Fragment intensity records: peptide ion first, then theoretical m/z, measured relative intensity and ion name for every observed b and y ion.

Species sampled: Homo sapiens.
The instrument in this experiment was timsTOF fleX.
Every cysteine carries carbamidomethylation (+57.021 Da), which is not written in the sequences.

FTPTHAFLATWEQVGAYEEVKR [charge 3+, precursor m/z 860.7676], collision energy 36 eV
525.783 (687) <y9²⁺>;
637.322 (825) <b11²⁺>;
655.320 (504) <b6>;
660.367 (330) <y5>;
747.373 (999) <y12²⁺>;
797.897 (980) <y13²⁺>;
815.407 (247) <b14²⁺>;
823.431 (284) <y6>;
833.415 (623) <y14²⁺>;
843.917 (367) <b15²⁺>;
879.436 (412) <b16²⁺>;
889.957 (358) <y15²⁺>;
894.468 (238) <y7>;
951.489 (578) <y8>;
960.968 (92) <b17²⁺>;
986.509 (586) <b9>;
999.010 (403) <y17²⁺>;
1050.558 (449) <y9>;
1087.557 (229) <b10>;
1166.590 (458) <y20²⁺>;
1203.592 (586) <b21²⁺>

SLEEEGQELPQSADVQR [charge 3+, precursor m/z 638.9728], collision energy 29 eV
450.730 (361) <y8²⁺>;
459.209 (476) <b4>;
517.273 (200) <y4>;
588.251 (257) <b5>;
588.310 (561) <y5>;
664.334 (999) <y12²⁺>;
675.342 (400) <y6>;
773.331 (514) <b7>;
793.376 (419) <y14²⁺>;
803.401 (466) <y7>;
900.453 (647) <y8>;
902.374 (342) <b8>;
1013.537 (181) <y9>;
1015.458 (438) <b9>;
1142.580 (419) <y10>;
1240.569 (285) <b11>

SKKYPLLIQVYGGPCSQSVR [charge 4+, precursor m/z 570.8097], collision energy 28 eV
361.219 (622) <y3>;
417.200 (449) <y7²⁺>;
489.278 (520) <y4>;
507.293 (275) <b4>;
536.332 (795) <b9²⁺>;
576.310 (306) <y5>;
585.866 (632) <b10²⁺>;
604.345 (357) <b5>;
717.429 (560) <b6>;
724.419 (550) <b13²⁺>;
736.341 (999) <y6>;
830.513 (520) <b7>;
890.415 (398) <y8>;
943.598 (367) <b8>;
947.436 (428) <y9>

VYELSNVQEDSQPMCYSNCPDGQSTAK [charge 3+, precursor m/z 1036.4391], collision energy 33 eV
392.182 (999) <b3>;
505.266 (558) <b4>;
539.235 (783) <y10²⁺>;
582.751 (823) <y11²⁺>;
592.298 (548) <b5>;
706.337 (382) <y7>;
706.341 (450) <b6>;
744.298 (754) <y13²⁺>;
803.389 (940) <y8>;
805.409 (715) <b7>;
858.345 (862) <y15²⁺>;
922.374 (519) <y16²⁺>;
933.468 (88) <b8>;
963.420 (157) <y9>;
965.890 (793) <y17²⁺>;
1023.404 (470) <y18²⁺>;
1062.510 (490) <b9>;
1077.463 (362) <y10>;
1087.925 (450) <y19²⁺>;
1151.954 (450) <y20²⁺>;
1164.495 (460) <y11>;
1177.537 (88) <b10>;
1201.488 (450) <y21²⁺>;
1258.510 (490) <y22²⁺>;
1264.569 (196) <b11>;
1392.628 (382) <b12>

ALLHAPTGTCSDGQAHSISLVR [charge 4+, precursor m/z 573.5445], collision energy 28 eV
352.708 (548) <b7²⁺>;
431.743 (555) <b9²⁺>;
474.303 (466) <y4>;
506.309 (518) <b5>;
534.301 (629) <y10²⁺>;
555.274 (400) <b11²⁺>;
587.388 (459) <y5>;
591.815 (614) <y11²⁺>;
635.331 (570) <y12²⁺>;
674.420 (407) <y6>;
704.409 (326) <b7>;
715.346 (999) <y13²⁺>;
761.430 (289) <b8>;
765.870 (821) <y14²⁺>;
794.381 (444) <y15²⁺>;
811.478 (821) <y7>;
844.905 (414) <y16²⁺>;
862.478 (437) <b9>;
882.516 (281) <y8>;
893.431 (222) <y17²⁺>;
928.950 (67) <y18²⁺>;
1010.574 (289) <y9>;
1022.509 (377) <b10>;
1067.596 (229) <y10>;
1269.655 (274) <y12>

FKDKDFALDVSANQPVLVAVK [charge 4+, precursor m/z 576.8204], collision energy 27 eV
363.250 (163) <y7²⁺>;
416.287 (228) <y4>;
426.716 (270) <b7²⁺>;
483.258 (33) <b8²⁺>;
519.293 (199) <b4>;
529.371 (113) <y5>;
540.772 (264) <b9²⁺>;
590.306 (329) <b10²⁺>;
628.439 (172) <y6>;
633.822 (252) <b11²⁺>;
634.320 (225) <b5>;
669.340 (225) <b12²⁺>;
725.492 (999) <y7>;
726.362 (107) <b13²⁺>;
781.388 (205) <b6>;
790.391 (246) <b14²⁺>;
852.425 (148) <b7>;
853.551 (95) <y8>;
965.509 (122) <b8>;
1080.536 (130) <b9>;
1179.604 (107) <b10>;
1266.636 (110) <b11>

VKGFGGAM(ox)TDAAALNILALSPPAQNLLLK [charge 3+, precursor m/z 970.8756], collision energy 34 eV
373.281 (179) <y3>;
497.308 (341) <y9²⁺>;
597.285 (248) <b13²⁺>;
600.408 (323) <y5>;
767.390 (508) <b16²⁺>;
823.932 (497) <b17²⁺>;
859.451 (266) <b18²⁺>;
896.556 (156) <y8>;
915.993 (681) <b19²⁺>;
959.509 (335) <b20²⁺>;
993.609 (606) <y9>;
1008.035 (999) <b21²⁺>;
1051.488 (52) <b11>;
1080.641 (214) <y10>;
1193.562 (399) <b13>;
1193.725 (139) <y11>;
1264.762 (243) <y12>;
1306.646 (300) <b14>;
1326.215 (127) <b27²⁺>;
1377.846 (110) <y13>

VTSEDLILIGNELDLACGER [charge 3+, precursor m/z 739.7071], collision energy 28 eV
361.183 (598) <y3>;
467.227 (618) <y8²⁺>;
521.214 (546) <y4>;
588.769 (608) <y10²⁺>;
592.251 (628) <y5>;
617.280 (711) <y11²⁺>;
645.309 (999) <b6>;
673.822 (886) <y12²⁺>;
705.335 (690) <y6>;
730.364 (474) <y13²⁺>;
758.393 (443) <b7>;
786.906 (463) <y14²⁺>;
820.362 (721) <y7>;
871.477 (639) <b8>;
933.446 (494) <y8>;
984.561 (371) <b9>;
1008.999 (494) <y18²⁺>;
1062.488 (360) <y9>;
1155.626 (608) <b11>;
1176.531 (237) <y10>;
1233.553 (227) <y11>;
1284.668 (113) <b12>;
1512.779 (258) <b14>

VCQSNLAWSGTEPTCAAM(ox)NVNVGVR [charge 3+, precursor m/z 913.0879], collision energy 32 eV
331.209 (604) <y3>;
388.165 (616) <b3>;
544.320 (674) <y5>;
589.240 (441) <b5>;
603.790 (604) <y11²⁺>;
702.324 (755) <b6>;
702.840 (999) <y13²⁺>;
757.432 (569) <y7>;
767.361 (616) <y14²⁺>;
773.361 (883) <b7>;
817.885 (627) <y15²⁺>;
846.396 (267) <y16²⁺>;
889.912 (859) <y17²⁺>;
904.467 (116) <y8>;
959.440 (476) <b8>;
975.504 (569) <y9>;
982.951 (581) <y18²⁺>;
1046.472 (523) <b9>;
1046.541 (755) <y10>;
1206.572 (476) <y11>;
1333.584 (604) <b12>

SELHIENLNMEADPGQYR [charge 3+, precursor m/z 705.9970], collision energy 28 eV
310.661 (999) <y5²⁺>;
468.743 (374) <b8²⁺>;
525.764 (619) <b9²⁺>;
620.315 (449) <y5>;
647.298 (326) <y11²⁺>;
709.352 (415) <b6>;
735.342 (380) <y6>;
748.838 (374) <b13²⁺>;
806.379 (530) <y7>;
823.394 (82) <b7>;
935.422 (415) <y8>;
936.479 (265) <b8>;
1050.521 (68) <b9>;
1066.462 (204) <y9>;
1181.562 (340) <b10>

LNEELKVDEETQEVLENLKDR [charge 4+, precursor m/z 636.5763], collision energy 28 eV
357.177 (358) <b3>;
418.241 (466) <y3>;
531.325 (549) <y4>;
558.306 (999) <y9²⁺>;
599.304 (166) <b5>;
600.293 (608) <b10²⁺>;
645.368 (208) <y5>;
672.859 (691) <y11²⁺>;
714.846 (549) <b12²⁺>;
727.398 (591) <b6>;
774.410 (83) <y6>;
779.368 (566) <b13²⁺>;
826.467 (425) <b7>;
859.416 (83) <y14²⁺>;
887.495 (366) <y7>;
908.950 (541) <y15²⁺>;
972.997 (308) <y16²⁺>;
1029.539 (583) <y17²⁺>;
1115.605 (383) <y9>

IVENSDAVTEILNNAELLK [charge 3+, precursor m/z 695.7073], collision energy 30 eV
457.769 (741) <y8²⁺>;
502.324 (258) <y4>;
514.311 (999) <y9²⁺>;
658.304 (333) <b6>;
687.404 (988) <y6>;
729.341 (644) <b7>;
801.446 (580) <y7>;
828.410 (763) <b8>;
872.460 (226) <y16²⁺>;
914.531 (591) <y8>;
929.457 (526) <b9>;
1027.615 (580) <y9>;
1058.500 (473) <b10>;
1156.657 (279) <y10>;
1171.584 (97) <b11>

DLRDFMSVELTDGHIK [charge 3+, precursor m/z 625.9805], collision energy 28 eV
392.222 (572) <y7²⁺>;
397.256 (999) <y3>;
454.277 (302) <y4>;
547.253 (489) <b9²⁺>;
569.304 (510) <y5>;
670.352 (687) <y6>;
783.436 (770) <y7>;
865.387 (708) <b7>;
865.414 (479) <b15²⁺>;
912.479 (302) <y8>;
1093.498 (364) <b9>